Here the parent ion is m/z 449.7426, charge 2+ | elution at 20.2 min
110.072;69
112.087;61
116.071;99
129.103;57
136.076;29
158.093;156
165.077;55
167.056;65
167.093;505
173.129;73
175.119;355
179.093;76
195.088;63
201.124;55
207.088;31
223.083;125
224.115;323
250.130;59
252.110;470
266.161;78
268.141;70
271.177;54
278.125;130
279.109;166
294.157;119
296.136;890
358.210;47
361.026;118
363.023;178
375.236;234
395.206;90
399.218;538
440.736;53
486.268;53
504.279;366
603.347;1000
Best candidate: TH[+57.0215]VESLR, 75% or [+57.0215]-THVESLR, 15%
Too few site-determining ions to place the modification firmly.
Taxon: Equus caballus | Measured neutral mass: 897.471 Da
Peak identities (first sequence):
110.072 → imm. H
112.087 → imm. R-NH3
158.093 → y1-NH3
173.129 → int. SL-CO
175.119 → y1
201.124 → int. SL
266.161 → int. H[+57.0215]V-CO
268.141 → a2
271.177 → y2-NH3
278.125 → b2-H2O
294.157 → int. H[+57.0215]V
296.136 → b2
358.210 → y3-NH3
375.236 → y3
395.206 → b3
399.218 → y6²⁺
440.736 → parent-H2O²⁺
486.268 → y4-H2O
504.279 → y4
603.347 → y5

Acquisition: The sample comes from Equus caballus. Sample details: material: synovial fluid; extract: ProteoMiner depleted. Proteolytic enzyme: trypsin. Mass spectrometer used: Q Exactive.